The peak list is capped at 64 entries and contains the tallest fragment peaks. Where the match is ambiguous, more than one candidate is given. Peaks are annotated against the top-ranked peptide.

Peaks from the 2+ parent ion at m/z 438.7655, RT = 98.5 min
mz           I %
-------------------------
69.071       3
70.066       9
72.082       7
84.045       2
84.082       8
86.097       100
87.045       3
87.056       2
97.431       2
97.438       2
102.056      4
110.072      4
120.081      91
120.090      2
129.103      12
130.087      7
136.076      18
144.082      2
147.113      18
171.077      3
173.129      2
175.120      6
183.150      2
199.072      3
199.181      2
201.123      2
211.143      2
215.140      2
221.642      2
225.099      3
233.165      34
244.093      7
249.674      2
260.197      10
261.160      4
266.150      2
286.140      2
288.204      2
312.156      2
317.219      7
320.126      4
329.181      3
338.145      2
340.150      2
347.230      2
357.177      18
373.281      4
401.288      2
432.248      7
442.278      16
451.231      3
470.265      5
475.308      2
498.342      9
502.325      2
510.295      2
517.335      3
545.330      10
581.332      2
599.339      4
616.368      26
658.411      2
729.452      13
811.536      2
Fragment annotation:
mz,ion
147.113,y1
260.197,y2
373.281,y3
502.325,y4
616.368,y5
729.452,y6
261.160,b2
129.103,y1-H2O
130.087,y1-NH3
599.339,y5-NH3
233.165,a2
244.093,internal NE
357.177,internal LNE
470.265,internal LNEL
84.045,imm E-H2O
84.082,imm K-NH3
86.097,imm L/I
87.056,imm N
102.056,imm E
120.081,imm F
Top candidate: FLNELLK
How sure: fair, 80%
Other contenders: FLNELIK, speculative, 20%
Precursor neutral mass: 875.516 Da
Probable co-eluting peptide: ESLIDGIK [z=2] - y3 317.219, y4 432.248, y5 545.330, y6 658.411

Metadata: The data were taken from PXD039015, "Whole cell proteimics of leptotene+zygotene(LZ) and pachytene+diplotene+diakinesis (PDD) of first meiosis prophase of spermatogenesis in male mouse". The sample derives from Mus musculus. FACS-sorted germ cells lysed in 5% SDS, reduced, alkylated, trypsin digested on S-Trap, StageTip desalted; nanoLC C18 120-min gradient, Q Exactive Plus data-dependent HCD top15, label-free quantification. Digestion was done with trypsin. Recorded with HCD fragmentation (instrument: Q Exactive Plus).